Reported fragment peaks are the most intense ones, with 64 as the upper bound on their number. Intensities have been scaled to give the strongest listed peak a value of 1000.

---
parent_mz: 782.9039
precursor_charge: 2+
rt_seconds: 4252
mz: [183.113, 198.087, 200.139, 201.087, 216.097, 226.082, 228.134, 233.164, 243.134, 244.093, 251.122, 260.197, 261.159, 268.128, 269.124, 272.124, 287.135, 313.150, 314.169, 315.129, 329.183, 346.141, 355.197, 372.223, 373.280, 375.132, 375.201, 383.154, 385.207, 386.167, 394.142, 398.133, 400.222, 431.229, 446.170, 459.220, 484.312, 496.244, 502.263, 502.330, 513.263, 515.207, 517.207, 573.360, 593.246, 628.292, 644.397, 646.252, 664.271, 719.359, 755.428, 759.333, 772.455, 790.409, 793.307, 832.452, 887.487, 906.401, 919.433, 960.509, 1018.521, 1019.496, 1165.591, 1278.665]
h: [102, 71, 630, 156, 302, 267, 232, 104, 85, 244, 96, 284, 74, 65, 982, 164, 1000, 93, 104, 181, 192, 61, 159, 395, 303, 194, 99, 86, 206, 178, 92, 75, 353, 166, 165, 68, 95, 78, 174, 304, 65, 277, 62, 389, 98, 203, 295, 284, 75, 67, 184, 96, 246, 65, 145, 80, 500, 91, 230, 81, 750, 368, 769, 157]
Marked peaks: 198.09 [int TN-H2O], 200.14 [int NL-CO], 201.09 [int AE], 216.10 [int TN], 228.13 [int NL], 233.16 [int LF-CO], 243.13 [int EL], 244.09 [int DQ], 260.20 [y2], 261.16 [int LF], 269.12 [b3-H2O], 272.12 [int AAE], 287.14 [b3], 314.17 [int AEL], 315.13 [int DQA], 329.18 [int TNL], 372.22 [a4], 373.28 [y3], 375.13 [int MDQ], 375.20 [int NLF], 385.21 [int AAEL], 386.17 [int DQAA], 394.14 [int FMD], 400.22 [b4], 446.17 [int MDQA], 484.31 [y4-H2O], 573.36 [y5], 644.40 [y6], 755.43 [y7-NH3], 772.46 [y7], 887.49 [y8], 1018.52 [y9], 1165.59 [y10], 1278.67 [y11]
Possible sequences:
#1 ATNLFMDQAAELLK | 0.99
Calculated monoisotopic mass: 1563.7967 Da
Source protein: RNA helicase (LMXM_05_0140, E9AKB8)
Protein positions: 492-505
Species: Leishmania mexicana

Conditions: Sample: Leishmania mexicana MHOM/GT/2001/U1103. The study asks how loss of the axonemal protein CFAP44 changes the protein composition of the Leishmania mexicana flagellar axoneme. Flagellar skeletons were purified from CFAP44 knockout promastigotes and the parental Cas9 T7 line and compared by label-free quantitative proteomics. enzyme=trypsin. Acquired on Q Exactive with HCD.